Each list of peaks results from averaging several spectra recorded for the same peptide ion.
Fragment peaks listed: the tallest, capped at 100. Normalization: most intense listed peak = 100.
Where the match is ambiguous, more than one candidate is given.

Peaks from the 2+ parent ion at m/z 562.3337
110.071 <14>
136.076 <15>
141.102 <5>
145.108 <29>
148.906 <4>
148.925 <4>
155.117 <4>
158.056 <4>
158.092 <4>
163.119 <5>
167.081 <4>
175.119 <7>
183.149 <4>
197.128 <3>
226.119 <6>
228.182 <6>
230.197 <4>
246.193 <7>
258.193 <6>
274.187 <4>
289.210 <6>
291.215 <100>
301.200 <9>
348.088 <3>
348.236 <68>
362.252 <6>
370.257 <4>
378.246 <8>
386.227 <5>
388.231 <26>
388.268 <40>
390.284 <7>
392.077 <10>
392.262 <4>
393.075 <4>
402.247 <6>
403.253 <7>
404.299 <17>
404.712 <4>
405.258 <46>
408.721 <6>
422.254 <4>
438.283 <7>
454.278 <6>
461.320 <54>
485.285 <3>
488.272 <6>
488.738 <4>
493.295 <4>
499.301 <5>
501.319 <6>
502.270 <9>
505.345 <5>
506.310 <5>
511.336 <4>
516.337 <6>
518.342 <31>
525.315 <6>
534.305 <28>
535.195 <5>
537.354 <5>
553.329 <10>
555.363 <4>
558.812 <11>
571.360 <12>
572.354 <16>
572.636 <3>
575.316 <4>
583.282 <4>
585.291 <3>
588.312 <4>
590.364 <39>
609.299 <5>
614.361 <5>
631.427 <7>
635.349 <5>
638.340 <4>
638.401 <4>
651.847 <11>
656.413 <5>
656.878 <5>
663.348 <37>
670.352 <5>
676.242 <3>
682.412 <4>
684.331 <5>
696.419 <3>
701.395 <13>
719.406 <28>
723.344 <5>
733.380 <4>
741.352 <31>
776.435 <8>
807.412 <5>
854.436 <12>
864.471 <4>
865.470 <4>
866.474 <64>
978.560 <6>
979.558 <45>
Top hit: (+144.10)-LFEELGK(+144.10)
Certainty: 0.99
Other contenders: n/a
Matched intensity: 48%; Bonds covered: 6 of 6; Order taken from the database: none
Peaks accounted for: whole tag = 145.108, a1+ = 230.197, b1+ = 258.193, y1-NH3+ = 274.187, y1+ = 291.215, y2+ = 348.236, b2+ = 405.258, y3+ = 461.320, a3+ = 506.310, b3+ = 534.305, precursor-H2O++ = 553.329, y4-H2O+ = 572.354, y4+ = 590.364, a4+ = 635.349, b4+ = 663.348, y5-H2O+ = 701.395, y5+ = 719.406, b5+ = 776.435, y6+ = 866.474

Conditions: The sample was sourced from Plasmodium falciparum. Fragmentation by HCD.